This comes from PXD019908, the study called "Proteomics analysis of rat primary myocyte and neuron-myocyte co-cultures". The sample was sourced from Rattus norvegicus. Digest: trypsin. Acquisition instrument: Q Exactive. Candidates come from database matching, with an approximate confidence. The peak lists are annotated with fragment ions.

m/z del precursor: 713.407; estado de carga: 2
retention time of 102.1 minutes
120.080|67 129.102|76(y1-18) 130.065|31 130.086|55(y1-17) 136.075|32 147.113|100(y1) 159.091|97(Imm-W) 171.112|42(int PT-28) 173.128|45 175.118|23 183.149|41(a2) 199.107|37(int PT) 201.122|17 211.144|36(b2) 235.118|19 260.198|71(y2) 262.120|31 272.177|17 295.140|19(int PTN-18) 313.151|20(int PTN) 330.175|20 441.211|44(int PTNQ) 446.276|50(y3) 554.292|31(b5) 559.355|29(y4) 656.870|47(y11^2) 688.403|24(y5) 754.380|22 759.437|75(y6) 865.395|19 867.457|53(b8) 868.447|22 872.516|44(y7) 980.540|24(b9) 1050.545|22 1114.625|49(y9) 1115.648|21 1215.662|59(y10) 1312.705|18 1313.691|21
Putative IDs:
* IPTNQLAELWLK (99%)
Mods: none | Chemical formula: C67H108N16O18 | Calculated mass: 1424.8028 Da | Measured neutral mass: 1424.799 Da | Order taken from the database: N4-Q5